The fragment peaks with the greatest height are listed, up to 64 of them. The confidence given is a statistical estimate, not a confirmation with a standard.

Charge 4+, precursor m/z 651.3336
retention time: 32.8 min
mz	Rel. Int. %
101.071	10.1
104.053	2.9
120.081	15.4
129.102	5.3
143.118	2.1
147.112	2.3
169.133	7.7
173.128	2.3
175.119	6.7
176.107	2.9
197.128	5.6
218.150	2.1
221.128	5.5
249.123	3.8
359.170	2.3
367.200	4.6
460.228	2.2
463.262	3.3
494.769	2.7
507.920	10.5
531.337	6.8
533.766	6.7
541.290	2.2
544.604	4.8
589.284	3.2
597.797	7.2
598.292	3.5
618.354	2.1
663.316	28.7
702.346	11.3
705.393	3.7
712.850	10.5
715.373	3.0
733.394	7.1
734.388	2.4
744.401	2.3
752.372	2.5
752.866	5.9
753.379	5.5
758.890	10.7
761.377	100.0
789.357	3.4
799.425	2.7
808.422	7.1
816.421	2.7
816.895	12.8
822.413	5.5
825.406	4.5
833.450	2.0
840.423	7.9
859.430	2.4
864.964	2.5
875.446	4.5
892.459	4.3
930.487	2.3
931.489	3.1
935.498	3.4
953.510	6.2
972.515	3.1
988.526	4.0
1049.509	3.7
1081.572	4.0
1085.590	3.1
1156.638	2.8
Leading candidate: FTQKFTSLQPVMQFADSDSLRR, 99%
PTMs: none
Chemical formula: C115H180N32O35S
Calculated mass: 2601.3010 Da
Mass error: +1.7 ppm
Share of listed intensity explained: 71%
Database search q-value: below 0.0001
Species: Akkermansia muciniphila
Precursor neutral mass: 2601.305 Da
Residues the ladder does not order: F1-T2, Q3-S7, A15-D16, S17-D18, S19-R21
Fragment matches: 101.071 (imm. Q); 104.053 (imm. M); 120.081 (imm. F); 169.133 (PV-CO internal); 175.119 (y1); 197.128 (PV internal); 221.128 (a2); 249.123 (b2); 359.170 (b3-H2O); 367.200 (y6(2+)); 460.228 (y8(2+)); 507.920 (y13(3+)); 531.337 (y4); 533.766 (y9(2+)); 541.290 (b9(2+)); 589.284 (y10-NH3(2+)); 597.797 (y10(2+)); 663.316 (y11(2+)); 712.850 (y12(2+)); 733.394 (y6); 752.372 (y13-H2O(2+)); 752.866 (y13-NH3(2+)); 761.377 (y13(2+)); 816.895 (y14-NH3(2+)); 822.413 (b7-H2O); 825.406 (y14(2+)); 840.423 (b7); 935.498 (b8-H2O); 953.510 (b8); 1081.572 (b9)
Probably co-isolated: LDRVPYMLVLGQREAEDGTVSVR (4+, m/z 651.60): 618.354 (y6); 744.401 (b6); 875.446 (b7); 988.526 (b8)

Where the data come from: Sampled organism(s): Akkermansia muciniphila ATCC BAA-835. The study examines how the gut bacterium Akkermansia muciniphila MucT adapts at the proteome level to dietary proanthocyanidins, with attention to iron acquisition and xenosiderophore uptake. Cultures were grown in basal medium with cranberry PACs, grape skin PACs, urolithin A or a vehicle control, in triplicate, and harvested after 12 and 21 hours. Sample conditions: strain: MucT (ATCC BAA-835); material: cells; medium: basal medium; treatment: vehicle control; time: 21 h. The enzyme used for digestion was trypsin. Instrument: Orbitrap Exploris 480; fragmentation: HCD.